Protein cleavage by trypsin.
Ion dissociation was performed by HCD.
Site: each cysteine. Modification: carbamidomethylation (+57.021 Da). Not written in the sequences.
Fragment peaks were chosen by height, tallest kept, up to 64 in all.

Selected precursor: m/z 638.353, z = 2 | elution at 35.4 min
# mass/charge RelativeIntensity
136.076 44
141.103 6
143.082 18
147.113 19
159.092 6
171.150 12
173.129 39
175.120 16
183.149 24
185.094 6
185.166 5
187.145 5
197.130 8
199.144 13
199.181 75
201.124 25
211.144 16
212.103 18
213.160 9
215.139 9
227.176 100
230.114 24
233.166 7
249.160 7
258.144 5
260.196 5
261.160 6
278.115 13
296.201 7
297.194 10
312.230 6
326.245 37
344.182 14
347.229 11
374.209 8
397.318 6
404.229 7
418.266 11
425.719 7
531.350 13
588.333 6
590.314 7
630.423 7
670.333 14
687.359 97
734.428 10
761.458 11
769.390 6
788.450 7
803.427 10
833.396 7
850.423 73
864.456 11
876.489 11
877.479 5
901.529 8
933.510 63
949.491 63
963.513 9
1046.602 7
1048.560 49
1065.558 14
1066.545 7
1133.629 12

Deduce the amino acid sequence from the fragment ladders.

Since the precursor at m/z 638.353 has charge 2+, its neutral mass is 1274.691 Da.

y ions: C-terminus first, starting mass water plus a proton (19.018):
y1 147.113: +128.095 = K
y3 347.229: +200.116 = a gap, perhaps L/I + S, or T + V
y4 418.266: +71.037 = A
y5 531.350: +113.084 = L/I
y6 630.423: +99.073 = V
y7 761.458: +131.035 = M
y8 876.489: +115.031 = D
y9 933.510: +57.021 = G
y10 1046.602: +113.092 = L/I
y11 1133.629: +87.027 = S
Last y ion to MH+: 142.07 = possibly A + A

From a start of one proton (1.007), the b ions read from the N-terminal end:
b2 143.082: +142.075 = possibly A + A
b3 230.114: +87.032 = S

Combined: [142.075]SLGDMVLA[200.116]K. These steps give only the mass of each gap. Leu and Ile weigh the same, so both are written L.

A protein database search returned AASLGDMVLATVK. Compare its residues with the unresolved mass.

- AA: calculated 142.074, observed 142.075
- TV: calculated 200.116, observed 200.116
Whole peptide: calculated 1274.690 Da, measured 1274.691.

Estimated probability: 99%
Identified fragments:
ion	m/z
b2+	143.082
y1+	147.113
b3-H2O+	212.103
b3+	230.114
y3+	347.229
y4+	418.266
y5+	531.350
y6+	630.423
y7+	761.458
y8+	876.489
y9+	933.510
y10+	1046.602
y11+	1133.629